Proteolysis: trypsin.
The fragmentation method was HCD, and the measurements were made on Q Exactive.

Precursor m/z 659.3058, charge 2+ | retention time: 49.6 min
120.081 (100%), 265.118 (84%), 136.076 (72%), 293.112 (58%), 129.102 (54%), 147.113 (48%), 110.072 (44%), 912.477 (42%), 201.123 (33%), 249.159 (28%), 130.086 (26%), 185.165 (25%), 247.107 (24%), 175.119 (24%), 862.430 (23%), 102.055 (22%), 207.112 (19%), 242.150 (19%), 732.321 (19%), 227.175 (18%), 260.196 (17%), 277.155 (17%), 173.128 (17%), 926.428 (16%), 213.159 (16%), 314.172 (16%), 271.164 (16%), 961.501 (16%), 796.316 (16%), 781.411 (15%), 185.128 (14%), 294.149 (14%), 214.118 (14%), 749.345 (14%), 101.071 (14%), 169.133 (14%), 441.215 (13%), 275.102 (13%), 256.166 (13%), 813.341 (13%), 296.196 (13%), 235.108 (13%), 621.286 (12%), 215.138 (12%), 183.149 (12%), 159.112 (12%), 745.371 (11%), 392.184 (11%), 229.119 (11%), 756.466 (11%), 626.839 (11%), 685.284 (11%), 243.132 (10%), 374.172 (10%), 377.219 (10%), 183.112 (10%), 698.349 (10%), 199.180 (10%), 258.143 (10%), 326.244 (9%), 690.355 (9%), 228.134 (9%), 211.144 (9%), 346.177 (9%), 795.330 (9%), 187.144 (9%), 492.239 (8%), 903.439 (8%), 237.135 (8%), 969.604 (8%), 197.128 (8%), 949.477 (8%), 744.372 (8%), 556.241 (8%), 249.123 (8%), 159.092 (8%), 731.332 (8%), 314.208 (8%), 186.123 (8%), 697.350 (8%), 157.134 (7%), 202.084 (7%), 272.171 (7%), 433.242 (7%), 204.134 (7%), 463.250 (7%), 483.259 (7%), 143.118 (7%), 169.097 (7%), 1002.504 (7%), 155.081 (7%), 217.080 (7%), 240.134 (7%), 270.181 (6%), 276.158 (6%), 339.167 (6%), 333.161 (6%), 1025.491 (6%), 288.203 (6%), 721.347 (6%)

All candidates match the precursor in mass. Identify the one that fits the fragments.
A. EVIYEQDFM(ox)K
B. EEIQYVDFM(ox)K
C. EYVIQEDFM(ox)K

C. How many b and y ions match? 6 for A, 4 for B and 10 for C.

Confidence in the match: very strong, 99%
Marked peaks: 101.07 is immonium Q, 102.06 is a1, 120.08 is immonium F, 129.10 is y1-H2O, 130.09 is y1-NH3, 136.08 is immonium Y, 147.11 is y1, 265.12 is a2, 275.10 is b2-H2O, 293.11 is b2, 294.15 is y2, 374.17 is b3-H2O, 377.22 is y3-CH4SO, 392.18 is b3, 441.22 is y3, 556.24 is y4, 621.29 is y5-CH4SO, 685.28 is y5, 749.35 is y6-CH4SO, 795.33 is y6-H2O, 796.32 is y6-NH3, 813.34 is y6, 862.43 is y7-CH4SO, 926.43 is y7, 961.50 is y8-CH4SO, 1025.49 is y8